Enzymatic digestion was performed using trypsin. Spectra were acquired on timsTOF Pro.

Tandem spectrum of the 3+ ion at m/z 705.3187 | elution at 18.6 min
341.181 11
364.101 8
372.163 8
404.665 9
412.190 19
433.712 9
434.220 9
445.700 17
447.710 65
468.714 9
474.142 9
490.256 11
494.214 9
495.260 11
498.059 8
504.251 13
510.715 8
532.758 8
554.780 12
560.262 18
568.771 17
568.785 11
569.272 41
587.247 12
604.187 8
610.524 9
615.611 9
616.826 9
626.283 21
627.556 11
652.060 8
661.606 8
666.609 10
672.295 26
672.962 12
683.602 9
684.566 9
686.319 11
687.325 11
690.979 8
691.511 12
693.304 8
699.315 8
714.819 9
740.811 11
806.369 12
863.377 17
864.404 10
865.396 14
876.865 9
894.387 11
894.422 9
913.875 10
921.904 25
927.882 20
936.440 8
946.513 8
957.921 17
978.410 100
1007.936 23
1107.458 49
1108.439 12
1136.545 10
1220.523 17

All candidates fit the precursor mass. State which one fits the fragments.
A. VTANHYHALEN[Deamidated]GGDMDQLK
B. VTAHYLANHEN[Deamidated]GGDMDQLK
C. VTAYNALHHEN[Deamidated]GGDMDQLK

The answer is A. Matched b and y fragment ions: 18 for A, 12 for B and 12 for C.

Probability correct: 99%
Peaks accounted for:
372.163: internal YHA
412.190: b7++
447.710: b8++
495.260: b9-H2O++
504.251: b9++
560.262: b10-NH3++
568.771: b10++
626.283: b11++
672.295: y18+++
686.319: b6
699.315: precursor-H2O+++
714.819: y13++
740.811: b14++
806.369: y7
863.377: y8
894.422: b8
921.904: y16++
927.882: b17++
978.410: y9
1007.936: y18++
1107.458: y10
1136.545: b10
1220.523: y11